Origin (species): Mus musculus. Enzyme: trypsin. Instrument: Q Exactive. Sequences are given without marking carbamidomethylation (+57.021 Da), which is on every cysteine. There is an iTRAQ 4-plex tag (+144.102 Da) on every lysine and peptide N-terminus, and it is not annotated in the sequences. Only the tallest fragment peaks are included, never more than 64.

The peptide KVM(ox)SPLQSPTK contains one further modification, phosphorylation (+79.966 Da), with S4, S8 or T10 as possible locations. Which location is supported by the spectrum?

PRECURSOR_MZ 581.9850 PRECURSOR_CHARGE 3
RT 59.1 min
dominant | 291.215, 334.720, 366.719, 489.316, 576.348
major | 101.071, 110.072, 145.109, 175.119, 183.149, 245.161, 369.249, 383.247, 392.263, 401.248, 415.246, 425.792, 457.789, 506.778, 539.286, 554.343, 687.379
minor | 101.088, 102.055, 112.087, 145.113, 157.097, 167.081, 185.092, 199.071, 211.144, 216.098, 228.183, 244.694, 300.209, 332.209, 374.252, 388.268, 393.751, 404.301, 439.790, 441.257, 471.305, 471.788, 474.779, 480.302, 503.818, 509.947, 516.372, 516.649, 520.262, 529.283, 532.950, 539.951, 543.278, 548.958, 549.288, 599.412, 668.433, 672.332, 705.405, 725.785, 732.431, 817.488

The site is S4, and the peptide is written KVM(ox)S(ph)PLQSPTK. It is S4, and not S8, that fits y4 at 576.348 and y6 at 817.488. Putting the modification on S4 matches y2 at 392.263, y3 at 489.316 and y4 at 576.348; putting it on T10 does not.

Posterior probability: 0.99
Fragment matches: 291.22 = y1, 392.26 = y2, 489.32 = y3, 245.16 = y3++, 576.35 = y4, 817.49 = y6, 516.37 = b2, 332.21 = b3++, 374.25 = y2-H2O, 471.31 = y3-H2O, 687.38 = y5-NH3, 599.41 = b3-CH4SO, 732.43 = b4-H3PO4, 366.72 = b4-H3PO4++, 415.25 = b5-H3PO4++, 471.79 = b6-H3PO4++, 157.10 = int SP-CO, 167.08 = int SP-H2O, 183.15 = int PL-CO, 185.09 = int SP, 211.14 = int PL, 216.10 = int QS, 101.07 = imm Q, 145.11 = intact tag